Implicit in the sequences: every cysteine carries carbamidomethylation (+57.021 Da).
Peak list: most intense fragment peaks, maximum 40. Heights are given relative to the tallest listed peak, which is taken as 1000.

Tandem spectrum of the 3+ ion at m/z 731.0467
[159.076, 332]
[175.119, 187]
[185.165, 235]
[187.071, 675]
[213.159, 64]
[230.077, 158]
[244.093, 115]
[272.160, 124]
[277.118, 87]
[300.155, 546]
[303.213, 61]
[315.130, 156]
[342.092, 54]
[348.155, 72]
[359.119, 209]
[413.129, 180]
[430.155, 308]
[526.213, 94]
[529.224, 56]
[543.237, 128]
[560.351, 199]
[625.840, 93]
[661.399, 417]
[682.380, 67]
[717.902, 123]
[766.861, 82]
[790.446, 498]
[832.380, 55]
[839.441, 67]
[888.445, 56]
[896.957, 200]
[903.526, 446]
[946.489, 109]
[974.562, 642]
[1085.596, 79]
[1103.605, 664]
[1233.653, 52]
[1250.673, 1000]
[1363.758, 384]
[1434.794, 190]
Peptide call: GELVDNEALFEALETGTVKR
How sure: very strong, 99%
Calculated mass: 2190.1168 Da
Precursor error: +0.7 ppm
Intensity explained: 93%
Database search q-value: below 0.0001
Protein match: D-3-phosphoglycerate dehydrogenase (IGS65_000500, A0AAX1K2S6)
Protein positions: 231-250
Taxon: Streptococcus mutans
Order not shown by the fragments: G1-E2, N6-E7, G16-V18
Interpreted peaks: {"y1+": 175.119, "y2+": 303.213, "y5+": 560.351, "y6+": 661.399, "y7+": 790.446, "y8+": 903.526, "y9+": 974.562, "y10+": 1103.605, "y11+": 1250.673, "y11++": 625.840, "y12+": 1363.758, "y12++": 682.380, "y13+": 1434.794, "y13++": 717.902, "y15++": 839.441, "y16++": 896.957, "y17++": 946.489, "b2+": 187.071, "b3+": 300.155, "y10-H2O+": 1085.596, "y11-NH3+": 1233.653, "y16-NH3++": 888.445, "a2+": 159.076, "a3+": 272.160, "internal LV-CO": 185.165, "internal LV": 213.159, "internal DN": 230.077, "internal NE": 244.093, "internal FE": 277.118, "internal NEA": 315.130, "internal FEA": 348.155, "internal DNE": 359.119, "internal DNEA": 430.155}

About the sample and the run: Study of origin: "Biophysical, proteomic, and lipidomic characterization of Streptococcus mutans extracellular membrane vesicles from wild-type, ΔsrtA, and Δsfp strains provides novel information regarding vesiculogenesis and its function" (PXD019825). The sample was obtained from Streptococcus mutans serotype C. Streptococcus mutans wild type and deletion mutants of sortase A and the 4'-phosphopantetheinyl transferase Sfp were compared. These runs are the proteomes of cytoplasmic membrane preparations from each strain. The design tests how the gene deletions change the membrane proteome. The sample: material: cytoplasmic membrane; medium: Terleckyj defined medium; genotype: wild type. Digestion: trypsin. Tandem mass spectra were obtained on Q Exactive HF.